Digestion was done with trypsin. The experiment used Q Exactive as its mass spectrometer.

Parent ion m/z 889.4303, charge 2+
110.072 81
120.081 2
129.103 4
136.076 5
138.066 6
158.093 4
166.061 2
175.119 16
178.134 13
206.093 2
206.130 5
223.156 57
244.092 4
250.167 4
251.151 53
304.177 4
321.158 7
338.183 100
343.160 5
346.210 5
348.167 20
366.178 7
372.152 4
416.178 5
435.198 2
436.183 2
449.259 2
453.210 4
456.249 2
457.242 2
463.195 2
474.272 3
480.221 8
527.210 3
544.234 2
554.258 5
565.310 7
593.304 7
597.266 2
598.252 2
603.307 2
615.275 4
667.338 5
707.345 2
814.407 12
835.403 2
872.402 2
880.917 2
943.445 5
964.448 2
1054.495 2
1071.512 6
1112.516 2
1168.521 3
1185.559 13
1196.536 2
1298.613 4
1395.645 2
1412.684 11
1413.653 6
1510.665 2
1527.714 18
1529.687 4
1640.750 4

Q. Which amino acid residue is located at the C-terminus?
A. Arginine, R.

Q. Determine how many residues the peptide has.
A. 14 residues long.

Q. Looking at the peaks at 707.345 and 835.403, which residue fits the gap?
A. Taking the difference yields 128.058, in agreement with glutamine (Q), residue mass 128.059.

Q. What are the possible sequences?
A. HLDNLNQEFLTDYR
Reliability: almost certain

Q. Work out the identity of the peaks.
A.
y1	175.12
y2	338.18
y3	453.21
y4	554.26
y5	667.34
y6	814.41
y7	943.45
y8	1071.51
y9	1185.56
y11	1412.68
y12	1527.71
b2	251.15
b3	366.18
b4	480.22
b5	593.30
b6	707.35
b7	835.40
b8	964.45
y1-NH3	158.09
y2-NH3	321.16
y3-H2O	435.20
y3-NH3	436.18
y8-NH3	1054.50
y9-NH3	1168.52
y11-NH3	1395.65
b3-H2O	348.17
b4-NH3	463.20
a2	223.16
a5	565.31
parent-NH3^2	880.92
int(LDN)	343.16
int(NQE)	372.15
int(LDNL)	456.25
imm. H	110.07
imm. F	120.08
imm. Y	136.08

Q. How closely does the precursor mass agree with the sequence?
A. Calculated m/z 889.4288 implies an error of +1.7 ppm.

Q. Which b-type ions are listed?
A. b2, b3, b4, b5, b6, b7 and b8.